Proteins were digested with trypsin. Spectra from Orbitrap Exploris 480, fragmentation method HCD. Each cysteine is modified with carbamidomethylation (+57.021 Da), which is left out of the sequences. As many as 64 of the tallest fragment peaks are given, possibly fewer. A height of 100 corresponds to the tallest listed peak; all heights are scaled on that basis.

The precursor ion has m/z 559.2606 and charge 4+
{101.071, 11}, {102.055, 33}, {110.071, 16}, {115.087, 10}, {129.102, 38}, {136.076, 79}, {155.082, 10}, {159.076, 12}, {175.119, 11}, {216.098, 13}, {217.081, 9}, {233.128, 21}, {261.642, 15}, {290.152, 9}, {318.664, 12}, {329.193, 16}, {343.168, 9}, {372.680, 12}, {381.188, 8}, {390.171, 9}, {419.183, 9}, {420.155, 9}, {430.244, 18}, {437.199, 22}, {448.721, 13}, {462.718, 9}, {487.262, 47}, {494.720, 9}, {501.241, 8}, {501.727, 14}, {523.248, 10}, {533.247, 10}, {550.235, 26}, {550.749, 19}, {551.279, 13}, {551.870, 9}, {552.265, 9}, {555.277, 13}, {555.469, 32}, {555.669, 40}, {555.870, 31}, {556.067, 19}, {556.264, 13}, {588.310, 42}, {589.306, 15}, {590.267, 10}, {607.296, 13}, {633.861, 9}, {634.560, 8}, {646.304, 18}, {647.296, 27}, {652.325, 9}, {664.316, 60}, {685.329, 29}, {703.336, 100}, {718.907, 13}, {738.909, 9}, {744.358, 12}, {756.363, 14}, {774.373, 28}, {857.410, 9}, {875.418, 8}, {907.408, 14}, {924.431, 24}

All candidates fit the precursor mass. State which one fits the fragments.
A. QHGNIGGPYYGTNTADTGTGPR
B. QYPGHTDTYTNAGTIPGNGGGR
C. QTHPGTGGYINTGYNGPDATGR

Option A: QHGNIGGPYYGTNTADTGTGPR. The b and y ion matches total 13 for A, 1 for B and 2 for C.

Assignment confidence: secure
Interpreted peaks:
- a1, 101.071
- imm(H), 110.071
- imm(Y), 136.076
- internal-GP, 155.082
- internal-GT, 159.076
- y1, 175.119
- internal-TN, 216.098
- internal-DT, 217.081
- y3, 329.193
- y7-H2O^2+, 343.168
- b8^2+, 381.188
- y4, 430.244
- b9^2+, 462.718
- y5, 487.262
- b5-NH3, 533.247
- y6, 588.310
- b6-NH3, 590.267
- b6, 607.296
- b7-H2O, 646.304
- b7, 664.316
- y7-H2O, 685.329
- y7, 703.336
- y8-H2O, 756.363
- y8, 774.373
- y9-H2O, 857.410
- y9, 875.418
- b9-NH3, 907.408
- b9, 924.431